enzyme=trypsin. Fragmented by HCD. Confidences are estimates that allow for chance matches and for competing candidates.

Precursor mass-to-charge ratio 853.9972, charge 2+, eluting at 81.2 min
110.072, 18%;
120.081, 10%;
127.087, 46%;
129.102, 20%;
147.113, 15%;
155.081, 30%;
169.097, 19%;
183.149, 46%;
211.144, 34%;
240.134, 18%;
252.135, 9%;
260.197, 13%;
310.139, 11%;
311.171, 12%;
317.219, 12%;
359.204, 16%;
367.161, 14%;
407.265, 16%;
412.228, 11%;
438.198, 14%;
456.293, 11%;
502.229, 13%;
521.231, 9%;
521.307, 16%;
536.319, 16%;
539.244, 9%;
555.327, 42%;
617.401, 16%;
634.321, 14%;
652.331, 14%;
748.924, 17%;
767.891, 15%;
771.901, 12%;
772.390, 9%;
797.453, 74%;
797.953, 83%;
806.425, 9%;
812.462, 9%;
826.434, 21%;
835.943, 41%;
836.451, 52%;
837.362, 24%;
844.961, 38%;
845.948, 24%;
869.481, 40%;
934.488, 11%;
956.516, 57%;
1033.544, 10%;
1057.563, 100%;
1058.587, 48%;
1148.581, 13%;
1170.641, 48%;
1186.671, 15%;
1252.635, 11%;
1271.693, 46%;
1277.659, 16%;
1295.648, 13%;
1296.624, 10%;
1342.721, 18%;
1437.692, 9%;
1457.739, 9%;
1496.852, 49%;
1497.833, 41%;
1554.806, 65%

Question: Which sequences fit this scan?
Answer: LPPNVKPNETPIFLK - 99%

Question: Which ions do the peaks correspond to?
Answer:
* 120.081 = imm F
* 129.102 = y1-H2O
* 147.113 = y1
* 183.149 = a2
* 211.144 = b2
* 260.197 = y2
* 311.171 = int. PNV
* 407.265 = y3
* 521.307 = b5
* 536.319 = int. PPNVK
* 539.244 = int. PNETP
* 617.401 = y5
* 652.331 = int. PNETPI
* 748.924 = y13²⁺
* 797.453 = y14²⁺
* 797.953 = y14²⁺ 13C
* 1058.587 = y9
* 1496.852 = y13